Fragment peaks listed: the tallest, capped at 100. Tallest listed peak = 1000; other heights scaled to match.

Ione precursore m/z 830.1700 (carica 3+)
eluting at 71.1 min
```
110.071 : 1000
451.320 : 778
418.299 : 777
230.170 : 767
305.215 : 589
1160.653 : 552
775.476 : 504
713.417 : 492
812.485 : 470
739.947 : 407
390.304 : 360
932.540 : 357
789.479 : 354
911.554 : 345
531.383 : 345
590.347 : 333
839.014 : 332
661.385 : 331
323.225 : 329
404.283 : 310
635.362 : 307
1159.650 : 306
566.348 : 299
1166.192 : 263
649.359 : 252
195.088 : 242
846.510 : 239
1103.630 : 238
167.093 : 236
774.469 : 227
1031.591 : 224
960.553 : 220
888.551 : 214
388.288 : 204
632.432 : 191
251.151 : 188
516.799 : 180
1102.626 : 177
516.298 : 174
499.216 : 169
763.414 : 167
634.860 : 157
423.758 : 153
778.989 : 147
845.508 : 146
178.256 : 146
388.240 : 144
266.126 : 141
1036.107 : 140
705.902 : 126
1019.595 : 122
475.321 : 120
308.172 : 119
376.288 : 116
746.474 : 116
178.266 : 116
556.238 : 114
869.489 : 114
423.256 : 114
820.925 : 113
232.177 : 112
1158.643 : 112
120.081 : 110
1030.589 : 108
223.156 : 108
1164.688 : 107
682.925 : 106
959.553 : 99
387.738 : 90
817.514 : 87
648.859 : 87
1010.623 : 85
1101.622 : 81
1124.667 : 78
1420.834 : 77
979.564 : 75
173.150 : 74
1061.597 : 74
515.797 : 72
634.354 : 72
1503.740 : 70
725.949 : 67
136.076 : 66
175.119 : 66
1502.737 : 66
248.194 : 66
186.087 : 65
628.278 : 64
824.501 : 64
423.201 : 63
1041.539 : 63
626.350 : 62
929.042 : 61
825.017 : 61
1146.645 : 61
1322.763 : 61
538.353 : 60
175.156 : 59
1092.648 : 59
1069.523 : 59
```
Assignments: [(451.32, "y1"), (566.35, "y2"), (713.42, "y3"), (812.49, "y4"), (911.55, "y5"), (1010.62, "y6"), (1124.67, "y7"), (778.99, "y8(2+)"), (929.04, "y12(2+)"), (979.56, "y13(2+)"), (1036.11, "y14(2+)"), (418.30, "b1"), (531.38, "b2"), (632.43, "b3"), (746.47, "b5"), (817.51, "b6"), (932.54, "b7"), (682.93, "b8(2+)"), (739.95, "b9(2+)"), (789.48, "b10(2+)"), (839.01, "b11(2+)"), (888.55, "b12(2+)"), (1019.60, "b14(2+)"), (390.30, "a1"), (824.50, "parent-NH3(3+)"), (186.09, "int. GGA"), (120.08, "immonium F"), (305.22, "cleaved tag")]
Top hit: [+304.2071]-ILTGGADK[+304.2071]NVVVFDK[+304.2071], almost certain, 99%
Modified residues: a TMTpro tag on the N-terminus, a TMTpro tag on K8 and a TMTpro tag on K15
Chemical formula: C95[13C]21H193N21[15N]6O31
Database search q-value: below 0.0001
From protein: Pre-mRNA-processing factor 19 (Prpf19, Q99KP6)
Position in protein: 237-251
Order taken from the database: none

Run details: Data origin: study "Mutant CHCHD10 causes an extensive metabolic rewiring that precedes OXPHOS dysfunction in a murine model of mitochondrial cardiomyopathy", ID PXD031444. The sample under study is from Mus musculus. The protease used was trypsin. Instrument used: Orbitrap Fusion Lumos. Fragmentation used: HCD.